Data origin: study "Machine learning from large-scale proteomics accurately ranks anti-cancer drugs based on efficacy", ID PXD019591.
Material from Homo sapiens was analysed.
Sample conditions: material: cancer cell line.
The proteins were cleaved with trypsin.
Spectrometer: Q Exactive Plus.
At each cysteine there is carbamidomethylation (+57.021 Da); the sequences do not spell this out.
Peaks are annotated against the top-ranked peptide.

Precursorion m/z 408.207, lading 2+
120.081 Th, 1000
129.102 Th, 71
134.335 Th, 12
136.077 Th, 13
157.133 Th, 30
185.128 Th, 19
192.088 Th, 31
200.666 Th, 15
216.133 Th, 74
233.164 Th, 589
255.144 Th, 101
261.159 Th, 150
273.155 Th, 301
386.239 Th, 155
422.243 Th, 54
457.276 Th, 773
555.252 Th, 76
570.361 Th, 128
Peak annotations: 261.159 -> b2 +FL | 555.252 -> b4 +LT(ph) | 129.102 -> y1-H2O | 570.361 -> y6-H3PO4 | 457.276 -> b4-H3PO4 | 233.164 -> a2 | 120.081 -> imm(F)
Peptide call: FLLT(ph)GGK
Posterior probability: 98%
Modifications: phosphorylation on T4
Formula: C35H59N8O12P
Calculated monoisotopic mass: 814.3990 Da
From protein: Huntingtin (HTT, P42858)
Organism: Homo sapiens
Observed mass: 814.399 Da
Order not fixed by the main ion series: F1-L2, L3-T4, G5-K7